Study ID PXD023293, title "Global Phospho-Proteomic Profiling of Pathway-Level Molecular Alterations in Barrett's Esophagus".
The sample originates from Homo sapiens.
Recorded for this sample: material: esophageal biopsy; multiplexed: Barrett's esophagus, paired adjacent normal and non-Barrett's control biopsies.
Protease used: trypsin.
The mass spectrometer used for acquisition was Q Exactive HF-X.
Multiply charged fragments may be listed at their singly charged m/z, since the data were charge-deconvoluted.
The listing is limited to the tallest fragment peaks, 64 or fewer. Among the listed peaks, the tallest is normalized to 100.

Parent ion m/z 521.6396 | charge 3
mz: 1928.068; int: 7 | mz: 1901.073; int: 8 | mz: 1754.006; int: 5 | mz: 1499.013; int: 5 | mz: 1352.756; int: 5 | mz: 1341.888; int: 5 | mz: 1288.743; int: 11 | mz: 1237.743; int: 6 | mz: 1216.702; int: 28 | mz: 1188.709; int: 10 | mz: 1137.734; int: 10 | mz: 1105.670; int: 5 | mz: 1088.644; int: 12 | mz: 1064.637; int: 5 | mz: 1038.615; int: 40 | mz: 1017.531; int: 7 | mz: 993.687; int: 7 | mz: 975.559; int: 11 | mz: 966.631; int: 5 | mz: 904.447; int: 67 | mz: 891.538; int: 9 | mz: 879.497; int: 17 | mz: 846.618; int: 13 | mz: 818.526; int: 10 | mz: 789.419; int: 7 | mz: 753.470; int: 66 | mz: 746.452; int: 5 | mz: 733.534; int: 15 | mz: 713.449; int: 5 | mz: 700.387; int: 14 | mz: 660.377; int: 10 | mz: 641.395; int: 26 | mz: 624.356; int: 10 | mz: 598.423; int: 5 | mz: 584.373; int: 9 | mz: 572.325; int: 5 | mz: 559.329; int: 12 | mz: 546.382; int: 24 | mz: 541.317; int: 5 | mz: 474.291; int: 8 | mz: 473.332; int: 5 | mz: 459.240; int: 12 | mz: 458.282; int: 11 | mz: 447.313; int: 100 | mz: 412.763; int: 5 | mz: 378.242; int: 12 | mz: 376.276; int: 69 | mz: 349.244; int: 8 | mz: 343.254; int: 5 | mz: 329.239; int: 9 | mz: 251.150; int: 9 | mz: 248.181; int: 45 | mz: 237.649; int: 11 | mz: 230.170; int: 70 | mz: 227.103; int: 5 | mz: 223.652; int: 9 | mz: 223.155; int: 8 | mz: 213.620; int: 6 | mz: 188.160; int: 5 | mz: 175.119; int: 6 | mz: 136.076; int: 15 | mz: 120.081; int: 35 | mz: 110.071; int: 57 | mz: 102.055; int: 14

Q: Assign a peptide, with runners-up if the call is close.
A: (tmt)-VETTEDLVAK(tmt) (99%)

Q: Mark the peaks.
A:
ion	m/z
y1	376.276
y2	447.313
y3	546.382
b1	329.239
b2	458.282
b3	559.329
b4	660.377
b5	789.419
b6	904.447
b7	1017.531
b3-18	541.317
immonium E	102.055
tag ion	230.170

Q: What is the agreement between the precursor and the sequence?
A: The calculated value is m/z 521.6396, and the resulting error is +0.1 ppm.

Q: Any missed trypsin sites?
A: No missed sites.

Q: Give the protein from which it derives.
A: Electron transfer flavoprotein subunit beta (ETFB, P38117), residues 239 to 248.

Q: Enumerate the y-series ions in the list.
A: y1, y2 and y3.